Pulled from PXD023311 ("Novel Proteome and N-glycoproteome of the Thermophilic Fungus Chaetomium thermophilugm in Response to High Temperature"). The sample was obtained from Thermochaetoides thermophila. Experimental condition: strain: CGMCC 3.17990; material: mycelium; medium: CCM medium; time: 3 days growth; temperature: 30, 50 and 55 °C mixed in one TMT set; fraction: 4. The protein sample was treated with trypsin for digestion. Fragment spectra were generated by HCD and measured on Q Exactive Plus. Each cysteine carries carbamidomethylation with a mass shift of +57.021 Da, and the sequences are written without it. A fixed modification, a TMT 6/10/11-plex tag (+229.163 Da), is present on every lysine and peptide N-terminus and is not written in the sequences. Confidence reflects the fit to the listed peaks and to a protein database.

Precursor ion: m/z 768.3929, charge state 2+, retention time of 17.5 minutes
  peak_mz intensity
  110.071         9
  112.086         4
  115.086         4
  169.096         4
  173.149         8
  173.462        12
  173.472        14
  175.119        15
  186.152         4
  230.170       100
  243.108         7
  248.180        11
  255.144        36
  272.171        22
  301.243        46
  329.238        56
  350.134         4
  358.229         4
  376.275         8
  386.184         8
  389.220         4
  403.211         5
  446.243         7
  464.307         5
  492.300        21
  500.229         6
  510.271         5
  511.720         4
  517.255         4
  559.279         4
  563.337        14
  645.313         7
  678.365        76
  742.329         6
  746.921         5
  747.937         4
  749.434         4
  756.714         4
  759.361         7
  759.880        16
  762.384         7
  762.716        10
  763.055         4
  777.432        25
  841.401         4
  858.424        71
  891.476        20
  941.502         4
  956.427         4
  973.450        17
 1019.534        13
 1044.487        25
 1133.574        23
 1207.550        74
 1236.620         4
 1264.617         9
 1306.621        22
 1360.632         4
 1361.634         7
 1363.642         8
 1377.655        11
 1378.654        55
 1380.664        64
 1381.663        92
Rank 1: VYADVNQNMPR (99%)
Calculated mass: 1534.7765 Da
Explained intensity: 65%
Bonds covered: 10 of 10
Organism: Chaetomium thermophilum
Neutral mass: 1534.771 Da
Order not shown by the fragments: none
Assignments: 112.086 immonium R-NH3; 175.119 y(1); 230.170 tag ion; 243.108 NQ internal; 255.144 y(2)-NH3; 272.171 y(2); 301.243 a(1); 329.238 b(1); 350.134 YAD internal; 386.184 y(3)-NH3; 403.211 y(3); 464.307 a(2); 492.300 b(2); 500.229 y(4)-NH3; 517.255 y(4); 563.337 b(3); 645.313 y(5); 678.365 b(4); 742.329 y(6)-NH3; 749.434 a(5); 759.361 y(6); 759.880 precursor-NH3^2; 777.432 b(5); 841.401 y(7)-NH3; 858.424 y(7); 891.476 b(6); 956.427 y(8)-NH3; 973.450 y(8); 1019.534 b(7); 1044.487 y(9); 1133.574 b(8); 1207.550 y(10); 1236.620 a(9); 1264.617 b(9)